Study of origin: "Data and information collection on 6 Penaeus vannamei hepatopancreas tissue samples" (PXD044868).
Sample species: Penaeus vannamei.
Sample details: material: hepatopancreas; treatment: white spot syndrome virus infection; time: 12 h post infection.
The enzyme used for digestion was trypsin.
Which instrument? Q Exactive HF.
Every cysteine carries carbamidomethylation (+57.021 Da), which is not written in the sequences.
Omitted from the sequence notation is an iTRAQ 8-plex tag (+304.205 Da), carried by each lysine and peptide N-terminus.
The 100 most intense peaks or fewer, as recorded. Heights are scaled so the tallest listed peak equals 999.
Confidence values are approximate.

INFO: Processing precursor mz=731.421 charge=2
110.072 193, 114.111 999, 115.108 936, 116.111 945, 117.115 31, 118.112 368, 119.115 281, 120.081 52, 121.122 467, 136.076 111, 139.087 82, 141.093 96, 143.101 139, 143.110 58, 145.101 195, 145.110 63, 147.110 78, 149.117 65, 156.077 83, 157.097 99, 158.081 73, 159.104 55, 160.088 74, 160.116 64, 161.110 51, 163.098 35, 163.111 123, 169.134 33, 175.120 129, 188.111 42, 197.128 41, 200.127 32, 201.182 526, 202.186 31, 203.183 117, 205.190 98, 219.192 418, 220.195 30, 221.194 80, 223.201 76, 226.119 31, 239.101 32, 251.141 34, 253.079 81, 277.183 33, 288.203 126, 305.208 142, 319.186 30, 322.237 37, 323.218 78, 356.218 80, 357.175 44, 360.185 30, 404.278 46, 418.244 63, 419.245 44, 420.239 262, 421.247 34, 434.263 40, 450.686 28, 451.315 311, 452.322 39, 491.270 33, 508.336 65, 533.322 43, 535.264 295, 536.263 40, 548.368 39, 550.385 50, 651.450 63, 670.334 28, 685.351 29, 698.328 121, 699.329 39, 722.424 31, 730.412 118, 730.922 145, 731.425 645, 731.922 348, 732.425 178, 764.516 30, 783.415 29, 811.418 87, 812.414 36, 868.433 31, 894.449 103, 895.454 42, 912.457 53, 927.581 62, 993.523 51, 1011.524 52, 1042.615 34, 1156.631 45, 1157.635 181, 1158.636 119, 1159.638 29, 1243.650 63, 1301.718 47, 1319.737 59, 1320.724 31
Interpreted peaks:
114.111 → reporter ion
115.108 → reporter ion
116.111 → reporter ion
117.115 → reporter ion
118.112 → reporter ion
119.115 → reporter ion
121.122 → reporter ion
136.076 → imm. Y
420.239 → b_1
451.315 → y_1
452.322 → y_1 iso1
535.264 → b_2
536.263 → b_2 iso1
550.385 → y_2
670.334 → a_3
698.328 → b_3
699.329 → b_3 iso1
731.425 → p^2
731.922 → p^2 iso1
732.425 → p^2 iso2
764.516 → y_4
783.415 → a_4
811.418 → b_4
894.449 → b_5-H2O
895.454 → b_5-H2O iso1
912.457 → b_5
927.581 → y_5
993.523 → b_6-H2O
1011.524 → b_6
1042.615 → y_6
Proposed sequence: DDYLTVK, 98%
Explained intensity: 56%
Cleavages seen: 6 of 6
Measured neutral mass: 1460.827 Da
Order not shown by the fragments: none